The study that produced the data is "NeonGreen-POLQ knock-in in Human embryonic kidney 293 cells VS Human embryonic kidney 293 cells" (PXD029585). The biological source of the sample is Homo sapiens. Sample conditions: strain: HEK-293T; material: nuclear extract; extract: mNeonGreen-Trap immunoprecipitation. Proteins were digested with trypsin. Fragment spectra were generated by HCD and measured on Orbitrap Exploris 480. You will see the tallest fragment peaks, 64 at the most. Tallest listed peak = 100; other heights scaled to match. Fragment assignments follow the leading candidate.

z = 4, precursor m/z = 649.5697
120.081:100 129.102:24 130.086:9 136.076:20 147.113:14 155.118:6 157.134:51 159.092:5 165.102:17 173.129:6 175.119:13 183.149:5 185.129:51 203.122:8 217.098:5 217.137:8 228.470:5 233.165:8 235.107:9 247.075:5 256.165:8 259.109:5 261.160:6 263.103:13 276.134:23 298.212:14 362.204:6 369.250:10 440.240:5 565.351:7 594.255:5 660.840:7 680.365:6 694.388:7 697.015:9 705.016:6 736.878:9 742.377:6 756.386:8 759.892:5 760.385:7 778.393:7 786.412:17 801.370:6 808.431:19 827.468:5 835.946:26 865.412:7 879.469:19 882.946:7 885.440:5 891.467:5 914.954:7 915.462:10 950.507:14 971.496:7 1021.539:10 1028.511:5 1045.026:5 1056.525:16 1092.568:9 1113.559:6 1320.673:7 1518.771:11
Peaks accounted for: 120.081 F immonium; 129.102 y1-H2O; 130.086 y1-NH3; 147.113 y1; 235.107 a2; 263.103 b2; 697.015 y17+++; 778.393 y19+++; 801.370 y13++; 865.412 y14++; 882.946 y15-CH4SO++; 914.954 y15++; 915.462 y15++ 13C; 971.496 y16++; 1045.026 y17++; 1092.568 y18-H2O++
Potential peptides:
  FDMIFIVKDEHNEERDVM(+15.99)LAK: high, 90%
Modifications: oxidation on M18
Molecular formula: C114H179N29O36S2
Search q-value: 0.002
Protein: DNA replication licensing factor MCM5 (MCM5, P33992)
Taxon: Homo sapiens
Neutral mass: 2594.250 Da
Another precursor seems to contribute: LAIALGDAVNHPTPMAAAANEVYKR (4+), giving 175.119 y1; 185.129 b2; 298.212 b3; 369.250 b4; 694.388 y5; 808.431 y6; 879.469 y7; 950.507 y8; 1021.539 y9; 1320.673 y12; 1518.771 y14